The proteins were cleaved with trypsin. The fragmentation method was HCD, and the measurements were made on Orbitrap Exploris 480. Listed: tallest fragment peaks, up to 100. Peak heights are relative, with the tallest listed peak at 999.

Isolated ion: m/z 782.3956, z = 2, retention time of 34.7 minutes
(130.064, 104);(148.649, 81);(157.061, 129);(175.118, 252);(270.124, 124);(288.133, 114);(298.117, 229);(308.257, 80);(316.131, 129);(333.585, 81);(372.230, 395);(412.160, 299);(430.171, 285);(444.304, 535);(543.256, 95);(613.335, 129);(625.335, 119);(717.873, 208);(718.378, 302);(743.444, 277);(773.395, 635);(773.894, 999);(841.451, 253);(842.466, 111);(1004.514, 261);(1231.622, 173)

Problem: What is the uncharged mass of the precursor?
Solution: 1562.777 Da, calculated as (m/z − 1.00728) × 2.

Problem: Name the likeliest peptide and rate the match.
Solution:
* EWNLYDLADRIR | 0.99

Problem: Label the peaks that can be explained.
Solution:
  175.118 y1
  444.304 y3
  743.444 y6
  372.230 y6^2
  717.873 y11^2
  316.131 b2
  430.171 b3
  543.256 b4
  613.335 y5-NH3
  841.451 y7-NH3
  1004.514 y8-NH3
  1231.622 y10-NH3
  298.117 b2-H2O
  412.160 b3-H2O
  288.133 a2
  773.395 p-H2O^2
  773.894 p-NH3^2
  718.378 y11^2 isotope